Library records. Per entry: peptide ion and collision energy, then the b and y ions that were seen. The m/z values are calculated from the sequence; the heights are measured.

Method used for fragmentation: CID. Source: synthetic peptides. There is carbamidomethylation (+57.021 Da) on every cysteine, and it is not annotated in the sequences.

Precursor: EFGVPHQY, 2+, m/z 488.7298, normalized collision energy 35
277.118	10	b2
433.208	50	b4
544.251	999	y4
700.341	50	y6

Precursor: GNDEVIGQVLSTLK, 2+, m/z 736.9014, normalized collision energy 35
260.197	20	y2
287.099	20	b3
361.245	70	y3
394.747	30	y7(2+)
416.141	40	b4
448.277	539	y4
479.800	80	y9(2+)
515.210	170	b5
561.361	190	y5
628.294	210	b6
651.369	40	y12(2+)
660.429	230	y6
685.315	80	b7
708.391	90	y13(2+)
788.488	150	y7
813.374	70	b8
845.509	999	y8
912.442	100	b9
958.593	759	y9
1025.526	470	b10
1057.662	170	y10
1112.558	90	b11
1186.704	40	y11
1213.606	20	b12
1301.731	10	y12
1326.690	40	b13

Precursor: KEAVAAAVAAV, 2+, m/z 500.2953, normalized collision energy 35
189.123	70	y2
260.160	60	y3
329.182	10	b3
359.229	50	y4
370.719	60	b8(2+)
406.237	450	b9(2+)
428.250	170	b4
430.266	50	y5
441.756	999	b10(2+)
570.325	80	b6
572.340	30	y7
641.362	90	b7
740.430	200	b8
811.467	240	b9
882.504	170	b10

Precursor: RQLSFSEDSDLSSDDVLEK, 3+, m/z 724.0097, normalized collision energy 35
243.145	10	b4(2+)
276.155	70	y2
389.239	180	y3
398.251	50	b3
403.201	10	y7(2+)
446.717	20	y8(2+)
482.230	60	b8(2+)
485.283	60	b4
488.308	70	y4
503.259	50	y9(2+)
525.746	90	b9(2+)
560.772	40	y10(2+)
583.260	410	b10(2+)
603.335	110	y5
604.288	60	y11(2+)
632.352	150	b5
639.802	639	b11(2+)
661.802	80	y12(2+)
683.318	280	b12(2+)
718.362	90	y6
719.383	10	b6
769.839	20	y14(2+)
784.347	110	b14(2+)
805.394	569	y7
841.861	80	b15(2+)
843.373	20	y15(2+)
848.426	100	b7
886.889	20	y16(2+)
891.395	280	b16(2+)
892.426	999	y8
943.431	40	y17(2+)
947.937	260	b17(2+)
963.453	50	b8
1005.510	150	y9
1007.460	20	y18(2+)
1012.458	460	b18(2+)
1050.485	20	b9
1120.537	50	y10
1165.512	180	b10
1207.569	20	y11
1322.596	10	y12

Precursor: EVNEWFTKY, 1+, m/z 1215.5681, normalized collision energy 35
343.161	21	b3
411.224	126	y3
472.204	221	b4
558.292	599	y4
658.283	610	b5
744.372	873	y5
805.352	999	b6
873.414	168	y6
906.399	810	b7
987.457	410	y7
1034.494	273	b8
1086.526	210	y8

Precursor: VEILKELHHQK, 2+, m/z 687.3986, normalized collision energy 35
229.118	270	b2
275.171	135	y2
342.202	297	b3
412.230	351	y3
413.258	54	b7(2+)
455.286	108	b4
460.259	54	y7(2+)
516.801	297	y8(2+)
549.289	378	y4
550.317	189	b9(2+)
573.343	810	y9(2+)
583.381	54	b5
614.346	999	b10(2+)
637.864	189	y10(2+)
662.373	324	y5
712.424	189	b6
791.416	675	y6
825.508	243	b7
919.511	594	y7
962.567	594	b8
1032.595	270	y8
1099.626	459	b9
1145.679	108	y9
1227.684	54	b10

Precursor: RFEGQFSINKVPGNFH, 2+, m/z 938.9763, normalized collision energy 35
303.145	20	y2
417.188	40	y3
433.219	50	b3
474.210	20	y4
571.262	739	y5
618.299	20	b5
653.849	30	b11(2+)
670.331	80	y6
730.886	20	b13(2+)
765.368	50	b6
787.392	10	y14(2+)
798.426	40	y7
852.400	110	b7
861.442	170	b15(2+)
912.469	50	y8
965.484	90	b8
1079.527	70	b9
1112.585	20	y10
1207.622	210	b10
1259.653	10	y11
1306.690	999	b11
1444.733	30	y13
1574.807	30	b14
1721.876	30	b15

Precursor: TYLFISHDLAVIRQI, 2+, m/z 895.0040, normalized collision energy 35
265.118	70	b2
378.202	170	b3
416.262	240	y3
525.271	160	b4
529.346	270	y4
532.814	60	y9(2+)
576.330	90	y10(2+)
628.414	220	y5
630.835	20	b11(2+)
632.872	90	y11(2+)
638.355	60	b5
699.451	270	y6
706.406	300	y12(2+)
725.387	20	b6
762.948	460	y13(2+)
765.427	430	b13(2+)
812.535	529	y7
829.457	410	b14(2+)
844.480	140	y14(2+)
862.446	60	b7
927.562	370	y8
977.473	370	b8
1064.621	460	y9
1090.557	160	b9
1151.653	999	y10
1161.594	210	b10
1260.662	260	b11
1264.737	290	y11
1373.746	220	b12
1411.806	110	y12
1524.890	20	y13

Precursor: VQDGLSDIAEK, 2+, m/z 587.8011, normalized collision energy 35
228.134	180	b2
276.155	10	y2
343.161	80	b3
347.193	50	y3
400.183	10	b4
460.277	40	y4
513.267	70	b5
538.267	130	y10(2+)
575.304	60	y5
662.336	300	y6
715.326	20	b7
775.420	60	y7
828.410	30	b8
832.441	200	y8
899.447	20	b9
947.468	999	y9
1028.490	40	b10